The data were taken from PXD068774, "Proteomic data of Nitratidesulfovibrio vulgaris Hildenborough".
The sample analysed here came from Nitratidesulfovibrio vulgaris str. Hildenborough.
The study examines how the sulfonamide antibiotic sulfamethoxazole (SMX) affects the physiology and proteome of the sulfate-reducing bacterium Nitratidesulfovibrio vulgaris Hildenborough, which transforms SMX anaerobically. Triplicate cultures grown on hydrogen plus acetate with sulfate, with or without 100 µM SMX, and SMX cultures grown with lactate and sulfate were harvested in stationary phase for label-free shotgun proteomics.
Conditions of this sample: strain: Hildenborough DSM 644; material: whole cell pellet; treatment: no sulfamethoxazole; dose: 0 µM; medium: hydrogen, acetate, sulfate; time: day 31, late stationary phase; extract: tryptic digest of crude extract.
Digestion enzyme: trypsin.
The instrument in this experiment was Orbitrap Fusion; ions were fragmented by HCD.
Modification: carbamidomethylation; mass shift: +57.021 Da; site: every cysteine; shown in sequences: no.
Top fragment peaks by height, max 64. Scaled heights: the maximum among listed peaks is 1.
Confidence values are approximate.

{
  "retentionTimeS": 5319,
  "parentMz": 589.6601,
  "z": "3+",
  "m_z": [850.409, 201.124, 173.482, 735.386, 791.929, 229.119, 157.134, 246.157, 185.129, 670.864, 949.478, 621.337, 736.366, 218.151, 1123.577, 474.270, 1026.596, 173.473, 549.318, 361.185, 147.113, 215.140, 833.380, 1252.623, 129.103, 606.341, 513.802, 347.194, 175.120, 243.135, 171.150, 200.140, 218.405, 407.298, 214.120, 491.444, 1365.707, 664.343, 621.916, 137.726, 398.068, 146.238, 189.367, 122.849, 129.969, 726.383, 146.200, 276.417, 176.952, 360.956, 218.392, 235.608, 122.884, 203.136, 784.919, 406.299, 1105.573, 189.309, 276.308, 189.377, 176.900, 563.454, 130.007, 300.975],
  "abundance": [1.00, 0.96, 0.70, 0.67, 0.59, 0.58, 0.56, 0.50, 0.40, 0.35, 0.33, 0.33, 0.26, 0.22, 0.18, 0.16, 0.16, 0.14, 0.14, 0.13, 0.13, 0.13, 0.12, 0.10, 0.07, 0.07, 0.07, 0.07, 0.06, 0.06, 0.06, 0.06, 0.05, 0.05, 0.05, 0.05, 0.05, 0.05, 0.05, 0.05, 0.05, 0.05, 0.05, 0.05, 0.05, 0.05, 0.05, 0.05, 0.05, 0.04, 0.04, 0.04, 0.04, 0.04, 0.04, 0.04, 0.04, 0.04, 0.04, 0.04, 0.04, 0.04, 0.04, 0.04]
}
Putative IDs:
* ALLEENAPLREAIEAK (99%)
Molecular formula: C77H131N21O26; Theoretical neutral mass: 1765.9574 Da; Share of listed intensity explained: 44%; Bond coverage: 9 of 15; Source protein: Protein RecA (recA, P62214); Measured neutral mass: 1765.958 Da; Order taken from the database: A1-L2, P8-I13
Matched peaks: 129.103 (y1-H2O), 147.113 (y1), 157.134 (a2), 185.129 (b2), 200.140 (y2-H2O), 201.124 (y2-NH3), 215.140 (internal-LE-CO), 218.151 (y2), 243.135 (internal-LE), 347.194 (y3), 513.802 (y9^2), 549.318 (y10^2), 606.341 (y11^2), 670.864 (y12^2), 726.383 (y13-H2O^2), 735.386 (y13^2), 791.929 (y14^2), 1026.596 (y9)